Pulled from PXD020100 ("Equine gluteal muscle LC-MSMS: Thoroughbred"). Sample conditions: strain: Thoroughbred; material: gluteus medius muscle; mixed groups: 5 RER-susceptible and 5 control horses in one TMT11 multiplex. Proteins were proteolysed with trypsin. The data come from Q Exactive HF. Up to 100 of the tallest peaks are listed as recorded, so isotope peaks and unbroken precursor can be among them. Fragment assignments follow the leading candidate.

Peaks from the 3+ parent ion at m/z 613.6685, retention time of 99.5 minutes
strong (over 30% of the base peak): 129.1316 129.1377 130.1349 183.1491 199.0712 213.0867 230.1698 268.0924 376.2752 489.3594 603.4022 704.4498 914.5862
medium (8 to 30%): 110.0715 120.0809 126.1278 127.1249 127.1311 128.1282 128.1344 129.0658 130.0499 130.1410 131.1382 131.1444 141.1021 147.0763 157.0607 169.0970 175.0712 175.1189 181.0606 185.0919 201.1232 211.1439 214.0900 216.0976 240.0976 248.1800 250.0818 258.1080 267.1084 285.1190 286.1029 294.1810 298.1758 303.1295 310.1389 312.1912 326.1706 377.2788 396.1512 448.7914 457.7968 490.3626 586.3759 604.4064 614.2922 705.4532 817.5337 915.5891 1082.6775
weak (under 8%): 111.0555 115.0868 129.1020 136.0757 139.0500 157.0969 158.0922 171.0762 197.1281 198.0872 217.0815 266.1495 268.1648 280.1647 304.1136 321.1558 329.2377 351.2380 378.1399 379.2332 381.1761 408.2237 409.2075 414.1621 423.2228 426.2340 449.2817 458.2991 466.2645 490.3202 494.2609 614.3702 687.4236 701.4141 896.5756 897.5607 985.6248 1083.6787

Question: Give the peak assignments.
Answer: 376.2752 y1; 489.3594 y2; 603.4022 y3; 704.4498 y4; 817.5337 y5; 914.5862 y6; 457.7968 y6^2; 985.6248 y7; 1082.6775 y8; 217.0815 b2; 304.1136 b3; 586.3759 y3-NH3; 687.4236 y4-NH3; 896.5756 y6-H2O; 897.5607 y6-NH3; 448.7914 y6-H2O^2; 449.2817 y6-NH3^2; 199.0712 b2-H2O; 286.1029 b3-H2O; 414.1621 b4-H2O; 266.1495 PAP internal; 285.1190 SSQ-H2O internal; 294.1810 PLT-H2O internal; 303.1295 SSQ internal; 312.1912 PLT internal; 326.1706 PDI internal; 379.2332 IPAP internal; 423.2228 PDIP internal; 426.2340 PLTN internal; 494.2609 PDIPA internal; 230.1698 intact tag; 126.1278 reporter ion; 127.1249 reporter ion; 127.1311 reporter ion; 128.1282 reporter ion; 128.1344 reporter ion; 129.1316 reporter ion; 129.1377 reporter ion; 130.1349 reporter ion; 130.1410 reporter ion; 131.1382 reporter ion; 131.1444 reporter ion; 377.2788 y1 13C; 458.2991 y6^2 13C; 490.3626 y2 13C; 604.4064 y3 13C; 705.4532 y4 13C; 915.5891 y6 13C; 1083.6787 y8 13C

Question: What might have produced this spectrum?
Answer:
1. [+42.0106]-SSSQPDIPAPLTNLK[+229.1629] (confident)